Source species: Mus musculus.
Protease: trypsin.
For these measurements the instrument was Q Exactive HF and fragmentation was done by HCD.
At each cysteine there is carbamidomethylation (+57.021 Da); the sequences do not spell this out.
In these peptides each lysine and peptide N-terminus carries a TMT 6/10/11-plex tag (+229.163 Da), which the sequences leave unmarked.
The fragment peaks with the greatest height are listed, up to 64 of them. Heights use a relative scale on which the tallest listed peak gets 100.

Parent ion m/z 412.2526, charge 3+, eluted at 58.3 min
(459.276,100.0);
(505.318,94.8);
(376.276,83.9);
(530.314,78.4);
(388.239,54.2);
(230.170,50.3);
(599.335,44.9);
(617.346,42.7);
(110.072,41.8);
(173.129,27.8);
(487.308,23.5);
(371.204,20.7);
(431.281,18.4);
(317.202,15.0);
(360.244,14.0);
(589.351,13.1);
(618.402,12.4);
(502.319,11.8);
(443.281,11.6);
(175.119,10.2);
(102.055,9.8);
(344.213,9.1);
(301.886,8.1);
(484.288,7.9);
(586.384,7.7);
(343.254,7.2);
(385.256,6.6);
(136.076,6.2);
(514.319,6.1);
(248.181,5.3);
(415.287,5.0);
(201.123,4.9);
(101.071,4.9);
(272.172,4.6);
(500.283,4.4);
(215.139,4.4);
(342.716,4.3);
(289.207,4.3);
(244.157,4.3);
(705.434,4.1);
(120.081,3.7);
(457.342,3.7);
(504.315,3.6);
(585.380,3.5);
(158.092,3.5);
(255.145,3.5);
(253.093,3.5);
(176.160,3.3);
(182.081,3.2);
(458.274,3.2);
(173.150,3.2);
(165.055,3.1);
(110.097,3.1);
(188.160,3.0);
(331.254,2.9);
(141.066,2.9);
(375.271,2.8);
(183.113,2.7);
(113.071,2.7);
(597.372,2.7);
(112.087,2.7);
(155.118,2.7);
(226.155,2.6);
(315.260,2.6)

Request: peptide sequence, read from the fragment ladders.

Precursor m/z = 412.2526, charge = 3+, neutral mass = 1233.736 Da.

Start at 19.018 (water plus a proton) and follow the y series from the C-terminus:
y1 376.276: +357.258 = K(+229.16)
y2 505.318: +129.042 = E
y3 618.402: +113.084 = L/I
y4 705.434: +87.032 = S
Last y ion to whole peptide (MH+): 529.31 = a stretch that the mass alone does not identify

Beginning at a proton (1.007), read the b ions from the N-terminus:
b1 317.202: +316.195 = S with the terminal +229.16
b2 388.239: +71.037 = A
b3 459.276: +71.037 = A
b4 530.314: +71.038 = A
b5 617.346: +87.032 = S
Taking water and the last b ion from MH+ leaves 599.39 = a stretch that the mass alone does not identify

Result: SAAASLEK, 1233.733 Da (calculated). The masses do not tell L from I, so that choice is not read from the ladders.

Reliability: 99%
Fragment ions: {"y1": 376.276, "y2": 505.318, "y3": 618.402, "y4": 705.434, "b1": 317.202, "b2": 388.239, "b3": 459.276, "b4": 530.314, "b5": 617.346, "y2-H2O": 487.308, "y2-H2O++": 244.157, "y4-H2O++": 344.213, "b5-H2O": 599.335, "a1": 289.207, "a2": 360.244, "a3": 431.281, "a4": 502.319, "a5": 589.351, "SL-CO internal": 173.129, "SL-H2O internal": 183.113, "SL internal": 201.123, "imm(E)": 102.055, "tag ion": 230.170}